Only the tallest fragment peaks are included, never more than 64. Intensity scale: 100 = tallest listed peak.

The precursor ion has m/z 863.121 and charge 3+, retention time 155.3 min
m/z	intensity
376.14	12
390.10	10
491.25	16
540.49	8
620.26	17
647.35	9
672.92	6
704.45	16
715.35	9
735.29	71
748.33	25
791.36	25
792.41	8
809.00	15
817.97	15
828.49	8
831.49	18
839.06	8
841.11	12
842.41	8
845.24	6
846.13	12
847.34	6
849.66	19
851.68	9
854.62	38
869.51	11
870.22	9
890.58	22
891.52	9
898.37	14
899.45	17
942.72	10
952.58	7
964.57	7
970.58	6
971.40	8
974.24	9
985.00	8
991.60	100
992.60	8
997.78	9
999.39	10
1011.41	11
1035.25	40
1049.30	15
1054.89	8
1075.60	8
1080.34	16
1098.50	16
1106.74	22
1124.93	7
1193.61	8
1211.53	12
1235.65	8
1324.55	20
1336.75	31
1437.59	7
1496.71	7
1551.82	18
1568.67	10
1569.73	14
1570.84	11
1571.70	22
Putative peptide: GHTLAGEEFMGLGLGNLVSGGVDK(tmt) [fairly confident, 90%]
PTMs: a TMT 6/10/11-plex tag on K24
Calculated mass: 2586.3315 Da
Matched intensity: 25%
From protein: Brefeldin A-inhibited guanine nucleotide-exchange protein 2 (ARFGEF2, Q9Y6D5)
Protein positions: 1027-1050
Precursor neutral mass: 2586.341 Da
Residues whose order the peaks leave open: G1-A5, G6-L12, G13-L17
Peak identities: 376.14 = y1+, 491.25 = y2+, 647.35 = y4+, 672.92 = y12++, 704.45 = y5+, 791.36 = y6+, 792.41 = y6+ isotope, 849.66 = b17++, 890.58 = y7+, 891.52 = y7+ isotope, 899.45 = b18++, 942.72 = b19++, 952.58 = y17-H2O++, 971.40 = b20++, 999.39 = b21++, 1049.30 = b22++, 1054.89 = y19++, 1106.74 = b23++, 1496.71 = y14-H2O+

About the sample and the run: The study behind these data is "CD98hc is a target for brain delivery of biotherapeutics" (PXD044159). This sample is of Homo sapiens origin. Digested with trypsin. Peptides were fragmented with CID and the spectra were recorded on Orbitrap Fusion. Fragment tolerance: 0.5 m/z.